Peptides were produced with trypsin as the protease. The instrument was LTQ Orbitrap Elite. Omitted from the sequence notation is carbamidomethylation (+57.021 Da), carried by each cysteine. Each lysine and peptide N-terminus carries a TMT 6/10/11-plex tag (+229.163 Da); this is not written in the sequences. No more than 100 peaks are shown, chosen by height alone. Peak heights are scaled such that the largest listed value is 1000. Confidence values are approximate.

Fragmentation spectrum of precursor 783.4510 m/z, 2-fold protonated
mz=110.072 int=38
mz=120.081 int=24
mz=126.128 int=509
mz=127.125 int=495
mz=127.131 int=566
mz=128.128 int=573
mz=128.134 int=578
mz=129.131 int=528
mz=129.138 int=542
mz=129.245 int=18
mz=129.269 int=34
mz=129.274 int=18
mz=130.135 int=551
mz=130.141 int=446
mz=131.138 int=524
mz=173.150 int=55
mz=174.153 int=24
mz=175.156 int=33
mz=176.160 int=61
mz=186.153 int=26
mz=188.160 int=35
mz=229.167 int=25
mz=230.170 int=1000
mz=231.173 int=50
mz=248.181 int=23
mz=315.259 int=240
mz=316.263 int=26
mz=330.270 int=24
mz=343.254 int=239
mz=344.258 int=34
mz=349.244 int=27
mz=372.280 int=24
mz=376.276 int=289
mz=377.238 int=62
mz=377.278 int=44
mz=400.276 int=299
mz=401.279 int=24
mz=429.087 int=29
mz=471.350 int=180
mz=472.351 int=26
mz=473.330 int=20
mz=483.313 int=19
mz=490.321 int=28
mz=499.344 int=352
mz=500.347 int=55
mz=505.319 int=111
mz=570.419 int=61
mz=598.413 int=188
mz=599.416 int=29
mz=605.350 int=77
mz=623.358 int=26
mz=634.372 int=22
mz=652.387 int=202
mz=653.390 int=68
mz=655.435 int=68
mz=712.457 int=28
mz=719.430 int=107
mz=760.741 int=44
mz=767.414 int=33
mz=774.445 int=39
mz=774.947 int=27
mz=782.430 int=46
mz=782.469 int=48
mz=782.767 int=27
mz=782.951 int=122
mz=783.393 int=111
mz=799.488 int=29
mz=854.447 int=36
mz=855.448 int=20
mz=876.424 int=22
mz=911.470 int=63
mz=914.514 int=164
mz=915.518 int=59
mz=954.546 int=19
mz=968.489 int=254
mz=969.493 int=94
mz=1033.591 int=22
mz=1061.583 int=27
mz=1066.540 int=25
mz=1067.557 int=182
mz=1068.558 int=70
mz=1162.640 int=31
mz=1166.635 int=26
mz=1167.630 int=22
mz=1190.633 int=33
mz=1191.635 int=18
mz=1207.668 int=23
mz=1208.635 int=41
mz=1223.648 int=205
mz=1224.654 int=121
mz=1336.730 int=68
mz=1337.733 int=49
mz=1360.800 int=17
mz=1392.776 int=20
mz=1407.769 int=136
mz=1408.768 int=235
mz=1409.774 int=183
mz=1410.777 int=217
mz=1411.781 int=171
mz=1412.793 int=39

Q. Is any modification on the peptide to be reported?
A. Negative.

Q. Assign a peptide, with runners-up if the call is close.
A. IGVVGGSDFEK, 99%

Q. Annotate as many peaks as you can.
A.
mz,ion
120.081,immonium F
126.128,reporter
127.125,reporter
127.131,reporter
128.128,reporter
128.134,reporter
129.131,reporter
129.138,reporter
130.135,reporter
130.141,reporter
131.138,reporter
230.170,cleaved tag
231.173,cleaved tag iso1
315.259,a1
316.263,a1 iso1
343.254,b1
344.258,b1 iso1
372.280,a2
376.276,y1
377.278,y1 iso1
400.276,b2
401.279,b2 iso1
471.350,a3
472.351,a3 iso1
499.344,b3
500.347,b3 iso1
505.319,y2
570.419,a4
598.413,b4
599.416,b4 iso1
634.372,y3-H2O
652.387,y3
653.390,y3 iso1
655.435,b5
712.457,b6
767.414,y4
774.445,p-H2O++
774.947,p-H2O++ iso1
799.488,b7
854.447,y5
855.448,y5 iso1
911.470,y6
914.514,b8
915.518,b8 iso1
968.489,y7
969.493,y7 iso1
1033.591,a9
1061.583,b9
1067.557,y8
1068.558,y8 iso1
1166.635,y9
1167.630,y9 iso1
1190.633,b10
1191.635,b10 iso1
1223.648,y10
1224.654,y10 iso1

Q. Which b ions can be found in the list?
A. b1, b2, b3, b4, b5, b6, b7, b8, b9 and b10.

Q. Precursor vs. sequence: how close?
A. Calculated m/z: 783.4506; error: +0.5 ppm.

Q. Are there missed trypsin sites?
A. The peptide contains none.